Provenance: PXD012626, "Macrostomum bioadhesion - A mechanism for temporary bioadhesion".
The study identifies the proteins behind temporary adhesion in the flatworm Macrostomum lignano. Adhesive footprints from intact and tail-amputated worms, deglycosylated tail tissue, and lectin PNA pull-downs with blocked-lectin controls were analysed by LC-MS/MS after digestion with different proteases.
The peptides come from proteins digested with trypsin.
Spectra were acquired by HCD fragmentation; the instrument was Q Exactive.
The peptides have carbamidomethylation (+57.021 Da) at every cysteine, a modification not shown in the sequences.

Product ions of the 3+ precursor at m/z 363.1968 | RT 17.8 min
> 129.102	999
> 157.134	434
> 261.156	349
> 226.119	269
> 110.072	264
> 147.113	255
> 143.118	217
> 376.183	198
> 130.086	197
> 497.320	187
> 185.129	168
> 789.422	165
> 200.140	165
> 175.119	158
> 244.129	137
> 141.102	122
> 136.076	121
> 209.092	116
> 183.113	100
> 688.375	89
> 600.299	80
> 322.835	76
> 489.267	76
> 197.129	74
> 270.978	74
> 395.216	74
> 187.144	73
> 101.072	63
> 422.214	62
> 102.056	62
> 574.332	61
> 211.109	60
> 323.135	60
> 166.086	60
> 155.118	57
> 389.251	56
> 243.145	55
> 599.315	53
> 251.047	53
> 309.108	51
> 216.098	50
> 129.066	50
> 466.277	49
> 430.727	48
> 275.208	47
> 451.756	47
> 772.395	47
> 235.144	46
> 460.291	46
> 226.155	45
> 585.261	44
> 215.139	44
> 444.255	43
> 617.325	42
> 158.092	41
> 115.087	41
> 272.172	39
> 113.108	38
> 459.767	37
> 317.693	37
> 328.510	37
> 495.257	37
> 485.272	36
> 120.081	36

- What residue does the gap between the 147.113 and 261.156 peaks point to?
  Observed difference: 114.043. Matching residue: asparagine (N). Residue mass: 114.043.

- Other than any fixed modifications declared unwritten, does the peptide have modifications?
  None.

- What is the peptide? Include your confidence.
  NLDKQIDNK (99%)

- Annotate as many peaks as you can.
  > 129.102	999 y1-H2O
> 157.134	434 ?
> 261.156	349 y2
> 226.119	269 ?
> 110.072	264 ?
> 147.113	255 y1
> 143.118	217 ?
> 376.183	198 y3
> 130.086	197 y1-NH3
> 497.320	187 ?
> 185.129	168 ?
> 789.422	165 ?
> 200.140	165 a2
> 175.119	158 ?
> 244.129	137 y2-NH3
> 141.102	122 ?
> 136.076	121 ?
> 209.092	116 ?
> 183.113	100 ?
> 688.375	89 ?
> 600.299	80 y5-NH3
> 322.835	76 ?
> 489.267	76 y4
> 197.129	74 ?
> 270.978	74 ?
> 395.216	74 ?
> 187.144	73 ?
> 101.072	63 imm Q
> 422.214	62 y7-NH3++
> 102.056	62 ?
> 574.332	61 ?
> 211.109	60 b2-NH3
> 323.135	60 ?
> 166.086	60 ?
> 155.118	57 ?
> 389.251	56 ?
> 243.145	55 y2-H2O
> 599.315	53 b5
> 251.047	53 ?
> 309.108	51 ?
> 216.098	50 ?
> 129.066	50 ?
> 466.277	49 ?
> 430.727	48 y7++
> 275.208	47 ?
> 451.756	47 ?
> 772.395	47 ?
> 235.144	46 ?
> 460.291	46 ?
> 226.155	45 ?
> 585.261	44 ?
> 215.139	44 ?
> 444.255	43 ?
> 617.325	42 y5
> 158.092	41 ?
> 115.087	41 ?
> 272.172	39 ?
> 113.108	38 ?
> 459.767	37 ?
> 317.693	37 ?
> 328.510	37 ?
> 495.257	37 ?
> 485.272	36 internal-LDKQ
> 120.081	36 ?
Likely also present: IALTNNANKK, 3+, precursor 362.88. Ions: b2 185.13, y2 275.21, y3 389.25, y4 460.29, y5 574.33, y6 688.38, y7 789.42